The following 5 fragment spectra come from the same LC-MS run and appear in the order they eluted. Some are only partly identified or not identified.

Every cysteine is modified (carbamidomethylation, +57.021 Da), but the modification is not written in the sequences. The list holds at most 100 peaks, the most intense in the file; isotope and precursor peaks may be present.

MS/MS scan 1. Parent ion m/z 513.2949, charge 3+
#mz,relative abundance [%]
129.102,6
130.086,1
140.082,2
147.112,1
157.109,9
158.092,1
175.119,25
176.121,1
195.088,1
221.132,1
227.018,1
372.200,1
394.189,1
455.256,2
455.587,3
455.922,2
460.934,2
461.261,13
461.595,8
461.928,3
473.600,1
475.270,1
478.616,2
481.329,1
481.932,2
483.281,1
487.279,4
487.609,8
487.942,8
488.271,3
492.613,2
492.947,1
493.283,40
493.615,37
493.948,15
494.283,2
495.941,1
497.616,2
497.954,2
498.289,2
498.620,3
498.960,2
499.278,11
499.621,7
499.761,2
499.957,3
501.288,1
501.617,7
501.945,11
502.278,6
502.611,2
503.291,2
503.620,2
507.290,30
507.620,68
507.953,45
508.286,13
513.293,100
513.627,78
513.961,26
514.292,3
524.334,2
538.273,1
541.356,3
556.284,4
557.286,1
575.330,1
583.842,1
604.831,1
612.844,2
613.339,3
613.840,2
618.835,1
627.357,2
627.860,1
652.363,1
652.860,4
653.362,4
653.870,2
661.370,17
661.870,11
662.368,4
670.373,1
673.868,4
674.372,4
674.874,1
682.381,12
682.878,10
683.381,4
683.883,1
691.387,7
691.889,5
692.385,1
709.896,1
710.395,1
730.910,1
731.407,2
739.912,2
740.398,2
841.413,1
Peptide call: RQSPSPSTRPIRR (99%)
Error: +2.1 ppm
Explained intensity: 64%
Bond coverage: 7 of 12
Taxon: Homo sapiens
Precursor neutral mass: 1536.863 Da
What each peak is: 175.119 = y1 +R, 541.356 = y4 +PIR, 583.842 = y10^2, 627.357 = y11^2 +S, 691.387 = y12^2 +Q, 461.261 = y12^3, 372.200 = b3 +RQS, 556.284 = b5 +PS, 841.413 = b8 +PST, 682.381 = b12^2, 157.109 = y1-H2O, 158.092 = y1-NH3, 524.334 = y4-NH3, 483.281 = y8-NH3^2, 575.330 = y10-NH3^2, 538.273 = b5-H2O, 673.868 = b12-NH3^2, 507.290 = prec-H2O^3, 507.620 = prec-NH3^3, 513.293 = prec^3, 176.121 = y1 isotope, 461.595 = y12^3 isotope, 461.928 = y12^3 2nd isotope, 507.953 = prec-NH3^3 isotope, 508.286 = prec-NH3^3 2nd isotope, 513.627 = prec^3 isotope, 513.961 = prec^3 2nd isotope, 514.292 = prec^3 3rd isotope, 557.286 = b5 isotope, 627.860 = y11^2 isotope, 674.372 = b12-NH3^2 isotope, 674.874 = b12-NH3^2 2nd isotope, 682.878 = b12^2 isotope, 683.381 = b12^2 2nd isotope, 683.883 = b12^2 3rd isotope, 691.889 = y12^2 isotope, 692.385 = y12^2 2nd isotope

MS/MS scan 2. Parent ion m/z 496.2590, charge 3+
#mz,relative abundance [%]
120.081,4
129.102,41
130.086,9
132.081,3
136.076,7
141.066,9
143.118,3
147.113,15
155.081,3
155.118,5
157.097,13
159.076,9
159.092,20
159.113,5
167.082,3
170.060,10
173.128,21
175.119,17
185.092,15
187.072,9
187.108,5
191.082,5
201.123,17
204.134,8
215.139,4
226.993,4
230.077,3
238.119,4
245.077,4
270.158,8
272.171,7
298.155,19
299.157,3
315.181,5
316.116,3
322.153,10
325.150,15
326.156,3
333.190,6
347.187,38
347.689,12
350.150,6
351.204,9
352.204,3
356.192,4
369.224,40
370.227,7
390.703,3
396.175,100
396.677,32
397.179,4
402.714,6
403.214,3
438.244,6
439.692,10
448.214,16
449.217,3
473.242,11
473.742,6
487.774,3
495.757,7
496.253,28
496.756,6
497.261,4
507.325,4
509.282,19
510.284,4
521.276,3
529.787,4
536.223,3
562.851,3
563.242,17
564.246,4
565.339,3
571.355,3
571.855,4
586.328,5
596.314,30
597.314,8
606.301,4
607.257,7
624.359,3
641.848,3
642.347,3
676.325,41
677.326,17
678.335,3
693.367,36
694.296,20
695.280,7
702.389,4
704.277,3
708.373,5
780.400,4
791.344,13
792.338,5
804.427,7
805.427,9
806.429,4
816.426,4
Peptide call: ADELNNKHTIFGK (90%)
Error: -1.6 ppm
Explained intensity: 14%
Bond coverage: 9 of 12
Taxon: Homo sapiens
Precursor neutral mass: 1485.755 Da
What each peak is: 147.113 = y1 +K, 204.134 = y2 +G, 351.204 = y3 +F, 565.339 = y5 +TI, 702.389 = y6 +H, 529.787 = y9^2 +NNK, 586.328 = y10^2 +L, 708.373 = y12^2 +DE, 187.072 = b2 +AD, 316.116 = b3 +E, 129.102 = y1-H2O, 130.086 = y1-NH3, 187.108 = y2-NH3, 333.190 = y3-H2O, 521.276 = y9-NH3^2, 641.848 = y11-H2O^2, 159.076 = a2, 120.081 = imm. F, 642.347 = y11-H2O^2 isotope

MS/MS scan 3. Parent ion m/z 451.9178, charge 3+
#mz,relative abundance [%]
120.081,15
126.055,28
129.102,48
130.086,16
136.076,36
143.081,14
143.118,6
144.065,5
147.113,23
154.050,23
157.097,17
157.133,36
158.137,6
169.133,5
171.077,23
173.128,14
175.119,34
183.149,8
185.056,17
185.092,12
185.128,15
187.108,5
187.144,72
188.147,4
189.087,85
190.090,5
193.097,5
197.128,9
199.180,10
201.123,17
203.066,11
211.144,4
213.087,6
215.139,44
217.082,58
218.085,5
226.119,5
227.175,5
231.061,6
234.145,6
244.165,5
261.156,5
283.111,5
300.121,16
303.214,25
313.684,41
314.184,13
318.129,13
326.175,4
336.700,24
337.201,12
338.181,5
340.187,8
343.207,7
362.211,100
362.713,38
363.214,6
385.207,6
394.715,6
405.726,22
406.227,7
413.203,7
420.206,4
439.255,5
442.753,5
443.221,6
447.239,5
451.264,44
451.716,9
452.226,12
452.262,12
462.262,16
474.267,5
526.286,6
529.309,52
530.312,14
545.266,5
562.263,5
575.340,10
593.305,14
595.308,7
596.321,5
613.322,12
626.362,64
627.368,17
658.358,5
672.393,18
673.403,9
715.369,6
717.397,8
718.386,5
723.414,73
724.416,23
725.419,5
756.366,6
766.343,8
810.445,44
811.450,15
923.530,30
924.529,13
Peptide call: SETILSPPPEKR (99%)
Error: +1.2 ppm
Explained intensity: 60%
Bond coverage: 9 of 11
Taxon: Homo sapiens
Precursor neutral mass: 1352.732 Da
What each peak is: 175.119 = y1 +R, 303.214 = y2 +K, 529.309 = y4 +PE, 626.362 = y5 +P, 313.684 = y5^2, 723.414 = y6 +P, 362.211 = y6^2, 810.445 = y7 +S, 405.726 = y7^2, 923.530 = y8 +L, 217.082 = b2 +SE, 318.129 = b3 +T, 300.121 = b3-H2O, 413.203 = b4-H2O, 526.286 = b5-H2O, 613.322 = b6-H2O, 189.087 = a2, 157.097 = int SP-CO, 173.128 = int LS-CO, 185.092 = int SP, 187.144 = int TI-CO, 197.128 = int TI-H2O, 199.180 = int IL-CO, 201.123 = int LS, 215.139 = int TI, 227.175 = int IL, 188.147 = int TI-CO isotope, 190.090 = a2 isotope, 218.085 = b2 isotope, 314.184 = y5^2 isotope, 362.713 = y6^2 isotope, 363.214 = y6^2 2nd isotope, 406.227 = y7^2 isotope, 530.312 = y4 isotope, 627.368 = y5 isotope, 724.416 = y6 isotope, 725.419 = y6 2nd isotope, 811.450 = y7 isotope, 924.529 = y8 isotope

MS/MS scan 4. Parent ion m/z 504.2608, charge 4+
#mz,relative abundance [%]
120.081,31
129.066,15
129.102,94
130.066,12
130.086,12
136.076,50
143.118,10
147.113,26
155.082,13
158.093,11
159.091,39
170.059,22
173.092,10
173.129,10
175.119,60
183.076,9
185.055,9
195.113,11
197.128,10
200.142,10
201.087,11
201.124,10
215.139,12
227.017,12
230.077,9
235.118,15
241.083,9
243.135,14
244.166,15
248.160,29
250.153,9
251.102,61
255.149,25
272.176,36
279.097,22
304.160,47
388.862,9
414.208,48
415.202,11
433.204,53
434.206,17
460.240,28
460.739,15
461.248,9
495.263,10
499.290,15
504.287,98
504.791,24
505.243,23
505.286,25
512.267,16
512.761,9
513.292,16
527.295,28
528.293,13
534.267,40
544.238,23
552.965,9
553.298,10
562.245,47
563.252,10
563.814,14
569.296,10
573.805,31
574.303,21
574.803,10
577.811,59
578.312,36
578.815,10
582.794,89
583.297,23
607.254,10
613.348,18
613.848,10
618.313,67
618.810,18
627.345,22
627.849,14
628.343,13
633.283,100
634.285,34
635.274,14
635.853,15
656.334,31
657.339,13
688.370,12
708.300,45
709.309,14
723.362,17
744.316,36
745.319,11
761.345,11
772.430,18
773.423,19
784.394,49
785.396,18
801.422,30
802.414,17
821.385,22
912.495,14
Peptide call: RQEIEQKLEVQAEEER (99%)
Error: +0.7 ppm
Explained intensity: 37%
Bond coverage: 13 of 15
Taxon: Homo sapiens
Precursor neutral mass: 2013.014 Da
What each peak is: 175.119 = y1 +R, 304.160 = y2 +E, 433.204 = y3 +E, 562.245 = y4 +E, 633.283 = y5 +A, 761.345 = y6 +Q, 414.208 = b3 +RQE, 527.295 = b4 +I, 656.334 = b5 +E, 784.394 = b6 +Q, 912.495 = b7 +K, 513.292 = b8^2 +L, 577.811 = b9^2 +E, 627.345 = b10^2 +V, 158.093 = y1-NH3, 544.238 = y4-H2O, 744.316 = y6-NH3, 255.149 = b4-H2O^2, 569.296 = b9-NH3^2, 628.343 = a5, 499.290 = int IEQK, 434.206 = y3 isotope, 528.293 = b4 isotope, 563.252 = y4 isotope, 578.312 = b9^2 isotope, 578.815 = b9^2 2nd isotope, 627.849 = b10^2 isotope, 634.285 = y5 isotope, 657.339 = b5 isotope, 745.319 = y6-NH3 isotope, 785.396 = b6 isotope

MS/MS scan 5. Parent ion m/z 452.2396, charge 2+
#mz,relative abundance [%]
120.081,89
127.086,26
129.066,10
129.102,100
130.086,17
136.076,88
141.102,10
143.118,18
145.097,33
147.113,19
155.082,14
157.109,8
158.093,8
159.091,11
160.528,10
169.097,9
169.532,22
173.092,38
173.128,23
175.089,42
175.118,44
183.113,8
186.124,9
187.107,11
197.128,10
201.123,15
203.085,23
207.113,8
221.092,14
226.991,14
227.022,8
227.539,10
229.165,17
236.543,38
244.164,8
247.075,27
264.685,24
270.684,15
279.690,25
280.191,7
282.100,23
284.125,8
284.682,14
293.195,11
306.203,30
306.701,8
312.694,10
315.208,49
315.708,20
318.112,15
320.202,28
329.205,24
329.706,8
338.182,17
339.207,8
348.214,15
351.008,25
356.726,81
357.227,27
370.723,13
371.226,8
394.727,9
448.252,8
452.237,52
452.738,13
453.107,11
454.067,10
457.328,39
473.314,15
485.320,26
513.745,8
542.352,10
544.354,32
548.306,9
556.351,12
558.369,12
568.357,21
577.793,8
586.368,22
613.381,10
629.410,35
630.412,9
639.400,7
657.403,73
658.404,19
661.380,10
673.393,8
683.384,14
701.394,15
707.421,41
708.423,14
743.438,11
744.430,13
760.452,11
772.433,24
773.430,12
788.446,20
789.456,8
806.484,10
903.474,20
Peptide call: ISAICSPR (60%) or none of these (40%)
Precursor neutral mass: 902.465 Da
What each peak is: 175.118 = y1 +R, 201.123 = b2 +IS, 157.109 = y1-H2O, 158.093 = y1-NH3, 183.113 = b2-H2O, 173.128 = a2, 244.164 = a3, 452.237 = prec^2, 903.474 = prec, 452.738 = prec^2 isotope

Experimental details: Species sampled: Homo sapiens. Enzyme: trypsin. MS instrument: Orbitrap Exploris 480 | fragmentation: HCD.